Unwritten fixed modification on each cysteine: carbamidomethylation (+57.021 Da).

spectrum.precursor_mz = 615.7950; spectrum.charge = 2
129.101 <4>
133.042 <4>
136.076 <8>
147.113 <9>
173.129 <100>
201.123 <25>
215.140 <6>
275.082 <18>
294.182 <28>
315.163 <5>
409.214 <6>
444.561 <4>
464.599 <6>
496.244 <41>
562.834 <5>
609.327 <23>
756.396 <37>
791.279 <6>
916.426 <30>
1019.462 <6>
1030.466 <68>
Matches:
- SLNCFISDFK, 99%
Modified residues: only the fixed ones; Mass error: +0.3 ppm; Explained intensity: 91%; Cleavages seen: 8 of 9; Precursor neutral mass: 1229.575 Da; Residues whose order the peaks leave open: S1-L2
Assigned peaks: 173.129 a2 | 1030.466 y8 | 496.244 y4 | 756.396 y6 | 916.426 y7 | 294.182 y2 | 201.123 b2 | 609.327 y5 | 275.082 internal-NC | 147.113 y1 | 409.214 y3 | 315.163 b3 | 129.101 y1-H2O | 133.042 imm(C(cam))

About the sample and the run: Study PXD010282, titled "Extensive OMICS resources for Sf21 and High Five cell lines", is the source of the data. Species in the dataset: Spodoptera frugiperda and Trichoplusia ni. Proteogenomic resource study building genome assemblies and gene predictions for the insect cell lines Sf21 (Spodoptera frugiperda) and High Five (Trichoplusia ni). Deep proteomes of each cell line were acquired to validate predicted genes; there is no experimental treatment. Cell pellets lysed by sonication in RapiGest, reduced/alkylated, TCA precipitated, LysC/trypsin digested, HLB desalted, offline high-pH RP fractionation into 10 pooled fractions; nanoLC-MS/MS DDA HCD on Orbitrap Fusion Lumos. Sample conditions: strain: High Five; material: cells; extract: tryptic peptides, high pH reversed-phase prefractionated; method: MaxQuant Andromeda peak list, HCD FTMS. The proteins underwent trypsin digestion. Processing: isotope clusters collapsed and converted to charge 1; other peaks left as measured.